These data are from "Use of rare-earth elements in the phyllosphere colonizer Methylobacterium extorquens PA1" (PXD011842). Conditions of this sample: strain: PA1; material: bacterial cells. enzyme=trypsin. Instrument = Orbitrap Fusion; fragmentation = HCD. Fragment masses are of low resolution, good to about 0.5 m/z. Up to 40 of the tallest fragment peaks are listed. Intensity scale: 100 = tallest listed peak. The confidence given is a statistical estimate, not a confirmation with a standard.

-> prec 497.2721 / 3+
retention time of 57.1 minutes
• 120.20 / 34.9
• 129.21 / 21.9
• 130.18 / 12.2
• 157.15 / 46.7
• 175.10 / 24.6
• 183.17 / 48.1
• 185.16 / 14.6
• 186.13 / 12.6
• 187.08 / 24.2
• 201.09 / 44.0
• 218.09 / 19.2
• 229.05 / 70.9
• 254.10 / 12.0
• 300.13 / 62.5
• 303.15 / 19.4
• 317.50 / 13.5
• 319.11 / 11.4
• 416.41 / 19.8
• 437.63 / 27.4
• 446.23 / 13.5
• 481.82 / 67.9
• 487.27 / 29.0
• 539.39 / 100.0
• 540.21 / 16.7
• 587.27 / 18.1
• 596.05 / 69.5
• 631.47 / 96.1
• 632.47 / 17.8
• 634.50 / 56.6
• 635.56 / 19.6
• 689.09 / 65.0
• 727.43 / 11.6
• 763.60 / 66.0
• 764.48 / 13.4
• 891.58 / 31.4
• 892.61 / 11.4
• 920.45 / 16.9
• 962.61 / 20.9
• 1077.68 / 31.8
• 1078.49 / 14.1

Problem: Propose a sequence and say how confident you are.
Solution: LDALDAQEFAIKR
Assignment confidence: firm

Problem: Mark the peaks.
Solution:
120.20 immonium F
157.15 y1-H2O
175.10 y1
201.09 a2
229.05 b2
300.13 b3 or b6²⁺
303.15 y2
416.41 y3
446.23 y7²⁺
481.82 y8²⁺
487.27 y4
539.39 y9²⁺
596.05 y10²⁺
631.47 y11²⁺
634.50 y5
635.56 y5 M+1
689.09 y12²⁺
727.43 b7
763.60 y6
764.48 y6 M+1
891.58 y7
892.61 y7 M+1
962.61 y8
1077.68 y9
1078.49 y9 M+1

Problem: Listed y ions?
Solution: y1, y2, y3, y4, y5, y6, y7, y8, y9, y10, y11 and y12.

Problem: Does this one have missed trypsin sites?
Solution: Yes; the enzyme missed 1, after K12.

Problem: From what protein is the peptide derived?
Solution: Phosphopantetheine-binding protein (KEC54_21205, A0AAX3WDH5), residues 395 to 407; it is shared, with other genes numbering 2.

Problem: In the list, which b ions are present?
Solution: b2 and b7.